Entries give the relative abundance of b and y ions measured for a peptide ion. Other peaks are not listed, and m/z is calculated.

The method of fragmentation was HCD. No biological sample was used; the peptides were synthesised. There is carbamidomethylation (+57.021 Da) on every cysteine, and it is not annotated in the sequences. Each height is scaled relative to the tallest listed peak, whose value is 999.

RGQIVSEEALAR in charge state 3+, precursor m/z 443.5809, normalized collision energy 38
171.598 | 45 = b3++; 175.119 | 460 = y1; 180.124 | 14 = y3++; 214.130 | 28 = b2; 215.642 | 5 = y4++; 228.140 | 7 = b4++; 246.156 | 260 = y2; 277.674 | 8 = b5++;
321.190 | 29 = b6++; 342.188 | 999 = b3; 359.240 | 230 = y3; 430.277 | 474 = y4; 455.272 | 881 = b4; 554.341 | 128 = b5; 559.320 | 289 = y5; 641.373 | 52 = b6;
688.362 | 92 = y6; 770.416 | 53 = b7; 775.394 | 352 = y7; 874.463 | 18 = y8; 899.458 | 25 = b8; 970.495 | 4 = b9

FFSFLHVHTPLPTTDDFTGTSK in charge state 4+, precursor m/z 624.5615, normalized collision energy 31
147.113 | 202 = y1; 234.145 | 221 = y2; 247.134 | 62 = y5++; 295.144 | 474 = b2; 320.669 | 80 = y6++; 335.193 | 112 = y3; 382.176 | 122 = b3; 392.214 | 607 = y4;
442.905 | 44 = b11+++; 475.256 | 113 = b12+++; 493.262 | 999 = y5; 529.245 | 36 = b4; 558.785 | 295 = b9++; 640.330 | 639 = y6; 642.329 | 111 = b5; 663.853 | 909 = b11++;
712.380 | 85 = b12++; 734.367 | 58 = y20+++; 755.357 | 653 = y7; 762.904 | 111 = b13++; 779.388 | 130 = b6; 870.384 | 654 = y8; 870.941 | 73 = b15++; 878.456 | 119 = b7;
928.454 | 214 = b16++; 971.432 | 383 = y9; 1015.515 | 111 = b8; 1072.479 | 146 = y10; 1116.562 | 128 = b9; 1169.532 | 161 = y11; 1326.699 | 140 = b11

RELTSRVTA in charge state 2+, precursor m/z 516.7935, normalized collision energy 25
191.103 | 424 = y2; 286.151 | 228 = b2; 372.212 | 769 = b6++; 421.746 | 479 = b7++; 472.270 | 999 = b8++; 747.436 | 328 = y7; 876.479 | 592 = y8

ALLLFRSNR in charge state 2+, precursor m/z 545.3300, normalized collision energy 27
175.119 | 805 = y1; 185.128 | 869 = b2; 298.213 | 999 = b3; 376.194 | 305 = y3; 396.727 | 171 = y6++; 411.297 | 190 = b4; 453.269 | 326 = y7++; 509.811 | 104 = y8++;
558.365 | 88 = b5; 679.363 | 133 = y5; 714.466 | 180 = b6; 792.448 | 137 = y6; 915.541 | 566 = b8

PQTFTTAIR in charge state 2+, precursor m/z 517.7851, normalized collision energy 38
175.119 | 713 = y1; 226.119 | 602 = b2; 327.166 | 124 = b3; 460.288 | 130 = y4; 561.336 | 187 = y5; 708.404 | 345 = y6; 809.452 | 999 = y7; 937.510 | 346 = y8

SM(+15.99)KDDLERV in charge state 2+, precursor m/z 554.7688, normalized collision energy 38
118.086 | 66 = y1; 235.075 | 160 = b2; 274.187 | 174 = y2; 403.230 | 105 = y3; 437.735 | 178 = y7++; 516.314 | 380 = y4; 631.341 | 572 = y5; 746.368 | 999 = y6;
874.463 | 859 = y7

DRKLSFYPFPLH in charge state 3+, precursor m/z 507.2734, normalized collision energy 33
156.077 | 999 = y1; 269.161 | 90 = y2; 272.135 | 18 = b2; 305.671 | 245 = y5++; 366.214 | 510 = y3; 374.211 | 25 = b6++; 387.203 | 39 = y6++; 400.230 | 26 = b3;
455.743 | 48 = b7++; 504.269 | 37 = b8++; 513.282 | 137 = y4; 577.803 | 30 = b9++; 600.346 | 54 = b5; 610.335 | 300 = y5; 626.330 | 31 = b10++; 747.415 | 98 = b6;
773.398 | 34 = y6; 910.478 | 81 = b7; 1154.599 | 16 = b9

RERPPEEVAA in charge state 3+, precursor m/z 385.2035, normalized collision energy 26
161.092 | 90 = y2; 286.151 | 7 = b2; 383.204 | 73 = b6++; 434.730 | 7 = y8++; 442.252 | 12 = b3; 447.725 | 999 = b7++; 497.259 | 848 = b8++; 532.778 | 697 = b9++;
993.511 | 7 = b8

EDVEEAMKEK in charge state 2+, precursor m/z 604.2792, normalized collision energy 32
147.113 | 183 = y1; 245.077 | 905 = b2; 276.155 | 216 = y2; 344.145 | 192 = b3; 368.189 | 17 = y6++; 404.250 | 314 = y3; 432.710 | 112 = y7++; 473.188 | 66 = b4;
482.244 | 353 = y8++; 535.291 | 331 = y4; 539.758 | 189 = y9++; 602.230 | 27 = b5; 606.328 | 682 = y5; 673.268 | 56 = b6; 735.371 | 819 = y6; 804.308 | 9 = b7;
864.413 | 999 = y7; 932.403 | 13 = b8; 963.482 | 326 = y8; 1061.446 | 59 = b9; 1078.509 | 78 = y9